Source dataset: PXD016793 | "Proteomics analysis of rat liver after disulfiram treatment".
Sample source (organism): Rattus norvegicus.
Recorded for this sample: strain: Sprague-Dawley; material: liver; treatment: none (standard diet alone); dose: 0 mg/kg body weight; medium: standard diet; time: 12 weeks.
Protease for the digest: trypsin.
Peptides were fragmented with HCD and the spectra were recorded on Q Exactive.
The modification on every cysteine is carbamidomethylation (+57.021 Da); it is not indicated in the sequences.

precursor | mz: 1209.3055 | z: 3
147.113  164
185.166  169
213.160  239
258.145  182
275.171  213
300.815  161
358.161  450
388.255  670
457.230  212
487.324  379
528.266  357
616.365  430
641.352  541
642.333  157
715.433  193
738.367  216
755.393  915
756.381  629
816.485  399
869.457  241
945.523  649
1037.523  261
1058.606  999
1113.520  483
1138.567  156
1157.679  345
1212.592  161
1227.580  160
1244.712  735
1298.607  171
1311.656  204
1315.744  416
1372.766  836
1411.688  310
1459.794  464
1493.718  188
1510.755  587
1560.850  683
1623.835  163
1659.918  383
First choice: LVEGEINPGQTCLVIEDVVTSGASVLETVEVLQK (0.99)
Modified residues: only the fixed ones
Elemental formula: C157H265N39O56S
Error: +3.8 ppm
Bond coverage: 26 of 33
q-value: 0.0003
Protein: Uridine 5'-monophosphate synthase (Umps, A0ABK0M2N2)
Location: 108-141
Organism: Rattus norvegicus
Fragment assignments:
147.113  164 <y1>
185.166  169 <a2>
213.160  239 <b2>
258.145  182 <y2-NH3>
275.171  213 <y2>
300.815  161 <n/a>
358.161  450 <internal IED>
388.255  670 <y3>
457.230  212 <internal VIED>
487.324  379 <y4>
528.266  357 <b5>
616.365  430 <y5>
641.352  541 <b6>
642.333  157 <n/a>
715.433  193 <y6>
738.367  216 <b7-NH3>
755.393  915 <b7>
756.381  629 <n/a>
816.485  399 <y7>
869.457  241 <n/a>
945.523  649 <y8>
1037.523  261 <b10>
1058.606  999 <y9>
1113.520  483 <n/a>
1138.567  156 <b11>
1157.679  345 <y10>
1212.592  161 <n/a>
1227.580  160 <n/a>
1244.712  735 <y11>
1298.607  171 <b12>
1311.656  204 <n/a>
1315.744  416 <y12>
1372.766  836 <y13>
1411.688  310 <b13>
1459.794  464 <y14>
1493.718  188 <b14-NH3>
1510.755  587 <b14>
1560.850  683 <y15>
1623.835  163 <b15>
1659.918  383 <y16>